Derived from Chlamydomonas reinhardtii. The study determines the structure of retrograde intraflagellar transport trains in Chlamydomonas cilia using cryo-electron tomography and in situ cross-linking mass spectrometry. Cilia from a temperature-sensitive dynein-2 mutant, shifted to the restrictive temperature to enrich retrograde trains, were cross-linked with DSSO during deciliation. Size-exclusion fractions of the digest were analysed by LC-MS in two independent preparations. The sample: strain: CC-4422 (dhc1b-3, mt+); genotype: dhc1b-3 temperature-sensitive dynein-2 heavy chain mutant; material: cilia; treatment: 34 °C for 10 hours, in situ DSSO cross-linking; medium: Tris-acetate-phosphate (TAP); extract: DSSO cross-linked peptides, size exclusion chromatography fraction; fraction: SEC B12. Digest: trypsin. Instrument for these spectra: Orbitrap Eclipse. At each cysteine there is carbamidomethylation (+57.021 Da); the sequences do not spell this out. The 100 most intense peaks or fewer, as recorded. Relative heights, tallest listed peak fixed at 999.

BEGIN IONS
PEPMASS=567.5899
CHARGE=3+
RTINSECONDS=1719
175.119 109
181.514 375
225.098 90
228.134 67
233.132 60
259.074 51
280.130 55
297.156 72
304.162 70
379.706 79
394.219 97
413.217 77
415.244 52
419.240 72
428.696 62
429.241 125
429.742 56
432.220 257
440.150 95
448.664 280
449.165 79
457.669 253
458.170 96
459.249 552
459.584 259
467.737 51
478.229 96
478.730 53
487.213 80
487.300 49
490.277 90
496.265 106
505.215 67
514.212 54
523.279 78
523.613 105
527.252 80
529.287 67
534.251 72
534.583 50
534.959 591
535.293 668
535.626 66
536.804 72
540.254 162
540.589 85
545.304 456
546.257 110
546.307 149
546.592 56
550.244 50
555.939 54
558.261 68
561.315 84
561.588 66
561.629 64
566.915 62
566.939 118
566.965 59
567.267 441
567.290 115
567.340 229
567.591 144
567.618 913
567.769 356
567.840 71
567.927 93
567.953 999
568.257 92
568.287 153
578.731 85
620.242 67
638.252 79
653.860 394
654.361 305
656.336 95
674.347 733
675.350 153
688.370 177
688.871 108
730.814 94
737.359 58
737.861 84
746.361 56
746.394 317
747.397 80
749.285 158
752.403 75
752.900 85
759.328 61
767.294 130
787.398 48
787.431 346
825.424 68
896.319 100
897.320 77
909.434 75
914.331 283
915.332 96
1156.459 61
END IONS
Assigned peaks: y1 at 175.119 | y2 at 304.162 | y6^2 at 394.219 | y3 at 432.220 | b7-H2O^2 at 448.664 | b7-H2O^2 iso1 at 449.165 | b7^2 at 457.669 | b7^2 iso1 at 458.170 | y7^2 at 467.737 | b4-H2O at 505.215 | b8^2 at 514.212 | y4 at 545.304 | prec-CH4SO^3 at 546.257 | y4 iso1 at 546.307 | prec-CH4SO^3 iso1 at 546.592 | prec-H2O^3 at 561.588 | prec^3 at 567.591 | b9^2 at 578.731 | b5-H2O at 620.242 | b5 at 638.252 | y5-H2O at 656.336 | y5 at 674.347 | y5 iso1 at 675.350 | b6-H2O at 749.285 | b6 at 767.294 | y6 at 787.431 | b7-H2O at 896.319 | b7-H2O iso1 at 897.320 | b7 at 914.331 | b7 iso1 at 915.332 | b9 at 1156.459
Interpretation: EQHQDEM[Oxidation]IELQER
Conf.: very strong
Could also be: n/a
PTMs: oxidation on M7
Molecular formula: C68H109N21O28S
Mass error: +0.4 ppm
Explained intensity: 31%
From protein: Dynein regulatory complex subunit 3 (DRC3, A8IVX2)
Protein positions: 205-217
Species: Chlamydomonas reinhardtii
Measured neutral mass: 1699.748 Da
Residues the ladder does not order: E1-D5